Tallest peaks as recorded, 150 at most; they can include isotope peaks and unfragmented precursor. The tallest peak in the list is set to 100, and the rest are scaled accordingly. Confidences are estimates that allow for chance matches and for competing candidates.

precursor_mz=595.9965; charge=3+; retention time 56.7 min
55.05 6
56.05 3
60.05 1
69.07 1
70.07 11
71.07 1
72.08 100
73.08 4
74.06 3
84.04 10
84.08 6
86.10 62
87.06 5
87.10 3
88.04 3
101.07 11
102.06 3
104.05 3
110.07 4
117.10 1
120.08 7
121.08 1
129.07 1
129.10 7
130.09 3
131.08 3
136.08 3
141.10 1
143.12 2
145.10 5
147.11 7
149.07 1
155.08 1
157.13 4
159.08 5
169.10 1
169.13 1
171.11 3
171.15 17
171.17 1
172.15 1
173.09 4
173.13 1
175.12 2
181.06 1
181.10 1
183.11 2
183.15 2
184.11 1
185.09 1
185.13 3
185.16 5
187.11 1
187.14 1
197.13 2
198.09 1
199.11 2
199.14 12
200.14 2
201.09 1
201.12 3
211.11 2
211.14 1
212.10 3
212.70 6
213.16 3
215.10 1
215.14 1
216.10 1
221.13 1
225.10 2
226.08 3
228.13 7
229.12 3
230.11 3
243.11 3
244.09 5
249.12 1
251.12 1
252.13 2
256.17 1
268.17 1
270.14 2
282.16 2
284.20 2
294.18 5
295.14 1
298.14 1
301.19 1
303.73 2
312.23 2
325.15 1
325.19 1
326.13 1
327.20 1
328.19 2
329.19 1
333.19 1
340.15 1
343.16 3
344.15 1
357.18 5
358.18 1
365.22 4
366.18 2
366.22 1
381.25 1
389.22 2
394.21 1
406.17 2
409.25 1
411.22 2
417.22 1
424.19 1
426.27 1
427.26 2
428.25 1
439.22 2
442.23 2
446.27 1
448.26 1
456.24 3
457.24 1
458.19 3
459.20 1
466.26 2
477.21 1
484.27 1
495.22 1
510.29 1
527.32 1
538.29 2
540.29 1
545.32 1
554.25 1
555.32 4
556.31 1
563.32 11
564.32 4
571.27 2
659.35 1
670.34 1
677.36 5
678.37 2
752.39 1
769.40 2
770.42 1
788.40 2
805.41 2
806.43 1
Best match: VVLNEVDLVQNPTAFK
Confidence in the match: very strong, 99%
Mods: none | Elemental formula: C81H132N20O25 | Error: +0.2 ppm | Matched intensity: 79% | Backbone bonds with an ion: 12 of 15 | Precursor neutral mass: 1784.968 Da | Order not fixed by the main ion series: V6-D7, L8-V9
Annotated peaks: 70.07 immonium P, 71.07 immonium P 13C, 72.08 immonium V, 73.08 immonium V 13C, 74.06 y1++, 84.04 immonium E-H2O, 84.08 immonium K-NH3, 86.10 immonium L/I, 87.06 immonium N, 87.10 immonium L/I 13C, 88.04 immonium D, 101.07 immonium Q, 102.06 immonium E, 120.08 immonium F, 121.08 immonium F 13C, 129.10 y1-H2O, 130.09 y1-NH3, 145.10 internal TA-CO, 147.11 y1, 155.08 internal TA-H2O, 171.11 internal PT-CO, 171.15 a2, 172.15 a2 13C, 173.09 internal TA, 181.10 internal PT-H2O, 183.11 y3++, 184.11 internal NP-CO, 185.16 internal VL-CO, 187.11 internal VD-CO, 199.11 internal PT, 199.14 b2, 200.14 internal LN-CO, 201.12 internal EV-CO, 211.11 internal EV-H2O, 212.10 internal NP, 213.16 internal VL, 215.10 internal VD, 216.10 internal NE-CO, 226.08 internal NE-H2O, 228.13 internal LN, 229.12 internal EV, 243.11 internal QN, 244.09 internal NE, 252.13 internal PTA-H2O, 270.14 internal PTA, 282.16 y5++, 294.18 y2, 312.23 b3, 325.15 internal NEV-H2O, 326.13 internal EVD-H2O, 327.20 internal VLN, 328.19 internal VDL, 343.16 internal NEV, 344.15 internal EVD, 357.18 internal LNE, 358.18 internal LNE 13C, 365.22 y3, 366.22 y3 13C, 394.21 y7-H2O++, 409.25 b4-NH3, 417.22 internal PTAF, 426.27 b4, 427.26 internal VDLV, 448.26 y4-H2O, 456.24 internal VLNE, 457.24 internal VLNE 13C, 458.19 internal NEVD, 466.26 y4, 538.29 b5-NH3, 545.32 y5-H2O, 555.32 b5, 556.31 b5 13C, 563.32 y5, 564.32 y5 13C, 659.35 y6-H2O, 677.36 y6, 752.39 b7-NH3, 769.40 b7, 788.40 y7-NH3, 805.41 y7

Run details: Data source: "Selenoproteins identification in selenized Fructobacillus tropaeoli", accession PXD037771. The sample was obtained from Fructobacillus tropaeoli. The sample: strain: CRL 2034; material: cell-free extract; medium: MRSf; time: 24 h growth; extract: size-exclusion chromatography selenium peak fraction, trypsin digest. The peptides come from proteins digested with trypsin. Instrument = Q Exactive HF; fragmentation = HCD.